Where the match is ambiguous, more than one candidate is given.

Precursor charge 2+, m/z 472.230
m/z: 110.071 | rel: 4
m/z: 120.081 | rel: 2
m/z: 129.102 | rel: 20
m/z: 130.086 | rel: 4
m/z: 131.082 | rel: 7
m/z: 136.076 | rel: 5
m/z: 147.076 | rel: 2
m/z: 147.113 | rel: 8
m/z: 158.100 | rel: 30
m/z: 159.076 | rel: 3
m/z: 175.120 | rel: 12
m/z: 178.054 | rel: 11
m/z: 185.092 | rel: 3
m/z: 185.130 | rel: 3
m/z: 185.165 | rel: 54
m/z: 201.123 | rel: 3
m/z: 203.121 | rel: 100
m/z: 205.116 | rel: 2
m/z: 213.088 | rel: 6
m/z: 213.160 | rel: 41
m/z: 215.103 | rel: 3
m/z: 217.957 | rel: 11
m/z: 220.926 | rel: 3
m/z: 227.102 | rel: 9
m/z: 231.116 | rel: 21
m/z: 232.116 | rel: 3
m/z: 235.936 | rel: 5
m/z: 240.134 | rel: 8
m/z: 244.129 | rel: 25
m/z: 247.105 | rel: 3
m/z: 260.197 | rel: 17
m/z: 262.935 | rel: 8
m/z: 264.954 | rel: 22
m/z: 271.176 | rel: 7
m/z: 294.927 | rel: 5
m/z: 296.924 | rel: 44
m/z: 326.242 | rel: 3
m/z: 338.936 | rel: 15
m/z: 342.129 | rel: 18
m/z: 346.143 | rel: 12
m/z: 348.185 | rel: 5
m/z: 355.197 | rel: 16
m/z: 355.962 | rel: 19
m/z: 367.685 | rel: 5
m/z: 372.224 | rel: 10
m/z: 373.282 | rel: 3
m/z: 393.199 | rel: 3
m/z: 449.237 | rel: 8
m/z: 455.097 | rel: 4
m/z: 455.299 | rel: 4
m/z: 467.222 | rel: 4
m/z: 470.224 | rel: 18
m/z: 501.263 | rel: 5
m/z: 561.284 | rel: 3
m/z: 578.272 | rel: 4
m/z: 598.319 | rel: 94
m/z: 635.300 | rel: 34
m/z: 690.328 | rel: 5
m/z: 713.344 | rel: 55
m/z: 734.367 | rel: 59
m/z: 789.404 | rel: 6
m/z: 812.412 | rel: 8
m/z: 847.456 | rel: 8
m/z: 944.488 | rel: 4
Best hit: MVDPEKPQ
Certainty: 0.99
Mods: none
Chemical formula: C40H66N10O14S
Theoretical neutral mass: 942.4481 Da
Intensity explained: 42%
Neutral mass: 942.445 Da
Order not shown by the fragments: none
Assigned peaks:
  147.076 y1
  203.121 a2
  227.102 y2-NH3
  231.116 b2
  244.129 y2
  342.129 int(DPE)
  346.143 b3
  355.197 y3-NH3
  372.224 y3
  470.224 int(DPEK)
  501.263 y4
  598.319 y5
  713.344 y6
  812.412 y7

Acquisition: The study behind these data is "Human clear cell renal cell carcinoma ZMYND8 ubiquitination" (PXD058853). Sample organism: Homo sapiens. Sample conditions: strain: HEK293T; material: cell lysate immunoprecipitate; genotype: overexpression of tagged ZMYND8, ubiquitin and SPOP. The peptides come from proteins digested with trypsin. Tandem mass spectra were obtained on LTQ Orbitrap Elite. Peaks come from MaxQuant's processed lists, in which most multiply charged fragments are given as 1+.